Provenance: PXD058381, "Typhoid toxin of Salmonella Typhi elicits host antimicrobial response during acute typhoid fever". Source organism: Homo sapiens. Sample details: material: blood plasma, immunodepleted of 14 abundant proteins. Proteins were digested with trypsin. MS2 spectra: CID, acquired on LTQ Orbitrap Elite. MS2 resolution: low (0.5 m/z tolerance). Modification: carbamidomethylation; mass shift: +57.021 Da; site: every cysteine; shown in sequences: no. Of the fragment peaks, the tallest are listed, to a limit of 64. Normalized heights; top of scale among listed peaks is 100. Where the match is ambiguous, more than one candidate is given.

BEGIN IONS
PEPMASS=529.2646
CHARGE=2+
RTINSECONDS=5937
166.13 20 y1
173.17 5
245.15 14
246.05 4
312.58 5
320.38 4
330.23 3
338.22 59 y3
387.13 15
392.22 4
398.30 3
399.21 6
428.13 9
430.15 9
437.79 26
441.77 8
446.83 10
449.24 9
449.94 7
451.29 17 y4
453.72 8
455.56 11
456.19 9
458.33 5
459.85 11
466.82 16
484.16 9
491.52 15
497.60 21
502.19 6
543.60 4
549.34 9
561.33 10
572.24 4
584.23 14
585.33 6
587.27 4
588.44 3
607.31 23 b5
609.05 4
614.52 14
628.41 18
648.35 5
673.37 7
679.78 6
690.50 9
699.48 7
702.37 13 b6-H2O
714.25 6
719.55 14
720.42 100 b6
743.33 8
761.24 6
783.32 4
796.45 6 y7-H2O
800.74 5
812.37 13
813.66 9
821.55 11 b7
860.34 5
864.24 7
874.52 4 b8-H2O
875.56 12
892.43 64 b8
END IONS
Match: ENSLYLTAF 0.99
Modifications: none; Chemical formula: C49H72N10O16; Calculated monoisotopic mass: 1056.5128 Da; Matched intensity: 41%; Species: Homo sapiens; Precursor neutral mass: 1056.515 Da